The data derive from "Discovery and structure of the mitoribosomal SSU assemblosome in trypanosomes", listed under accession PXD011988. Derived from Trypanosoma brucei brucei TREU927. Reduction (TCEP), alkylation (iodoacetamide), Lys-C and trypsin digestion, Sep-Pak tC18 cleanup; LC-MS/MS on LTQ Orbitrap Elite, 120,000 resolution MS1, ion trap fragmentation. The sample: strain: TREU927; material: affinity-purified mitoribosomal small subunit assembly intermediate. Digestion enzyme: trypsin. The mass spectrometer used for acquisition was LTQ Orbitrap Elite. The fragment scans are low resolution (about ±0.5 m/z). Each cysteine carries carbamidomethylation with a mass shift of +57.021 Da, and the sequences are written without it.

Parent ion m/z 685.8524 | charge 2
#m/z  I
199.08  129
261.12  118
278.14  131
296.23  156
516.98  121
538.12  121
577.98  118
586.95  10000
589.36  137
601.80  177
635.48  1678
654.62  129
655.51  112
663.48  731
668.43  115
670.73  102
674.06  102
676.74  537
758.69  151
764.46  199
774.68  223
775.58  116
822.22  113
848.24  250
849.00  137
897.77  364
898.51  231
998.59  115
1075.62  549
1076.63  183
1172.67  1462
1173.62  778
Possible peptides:
#1 TPPPTLETIMDR (90%)
PTMs: none; Elemental formula: C59H99N15O20S; Error: -0.7 ppm; Matched intensity: 79%; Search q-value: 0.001; Protein match: LysM domain-containing protein (Tb05.45E22.300, Q57Z45); Neutral mass: 1369.690 Da; Residues whose order the peaks leave open: T1-P2, P4-E7, T8-R12
Marked peaks:
635.48 y5+
1075.62 y9+
1172.67 y10+
586.95 y10++
296.23 b3+
589.36 b6-H2O+
676.74 precursor-H2O++
1076.63 y9+ M+1
1173.62 y10+ M+1